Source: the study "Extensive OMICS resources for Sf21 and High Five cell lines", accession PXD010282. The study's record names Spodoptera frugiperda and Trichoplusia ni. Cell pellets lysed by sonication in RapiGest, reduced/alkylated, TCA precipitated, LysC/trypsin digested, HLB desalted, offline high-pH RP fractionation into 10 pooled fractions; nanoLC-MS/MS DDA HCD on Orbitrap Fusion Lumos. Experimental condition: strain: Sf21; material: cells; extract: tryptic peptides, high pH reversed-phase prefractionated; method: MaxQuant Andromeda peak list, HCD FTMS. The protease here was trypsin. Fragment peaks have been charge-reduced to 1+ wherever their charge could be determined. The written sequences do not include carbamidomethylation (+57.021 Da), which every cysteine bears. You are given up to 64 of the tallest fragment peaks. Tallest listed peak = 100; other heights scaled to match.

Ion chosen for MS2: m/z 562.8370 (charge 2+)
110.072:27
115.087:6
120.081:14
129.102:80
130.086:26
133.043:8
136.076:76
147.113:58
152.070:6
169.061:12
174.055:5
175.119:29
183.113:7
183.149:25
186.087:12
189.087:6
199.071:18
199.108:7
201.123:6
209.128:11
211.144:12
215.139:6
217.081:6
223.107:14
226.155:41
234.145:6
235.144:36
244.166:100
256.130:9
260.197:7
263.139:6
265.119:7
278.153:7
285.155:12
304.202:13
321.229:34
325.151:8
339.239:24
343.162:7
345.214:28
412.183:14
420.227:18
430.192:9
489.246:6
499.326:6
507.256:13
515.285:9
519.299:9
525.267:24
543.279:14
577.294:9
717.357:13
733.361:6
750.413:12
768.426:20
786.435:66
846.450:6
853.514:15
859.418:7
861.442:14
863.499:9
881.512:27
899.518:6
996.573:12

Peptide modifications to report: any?
No.

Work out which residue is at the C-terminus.
K = lysine.

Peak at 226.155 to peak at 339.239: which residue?
The peaks are 113.084 apart, matching leucine or isoleucine (L/I) with residue mass 113.084.

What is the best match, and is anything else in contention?
KPLPGTSSIPK (confidence 99%)

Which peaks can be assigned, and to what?
147.113: y1, 244.166: y2, 786.435: y8, 899.518: y9, 996.573: y10, 226.155: b2, 339.239: b3, 768.426: b8, 881.512: b9, 129.102: y1-H2O, 130.086: y1-NH3, 209.128: b2-NH3, 321.229: b3-H2O, 750.413: b8-H2O, 863.499: b9-H2O, 853.514: a9, 256.130: internal-PGT, 343.162: internal-PGTS, 430.192: internal-PGTSS, 543.279: internal-PGTSSI

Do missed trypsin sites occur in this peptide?
No, none.

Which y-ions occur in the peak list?
y1, y2, y8, y9 and y10.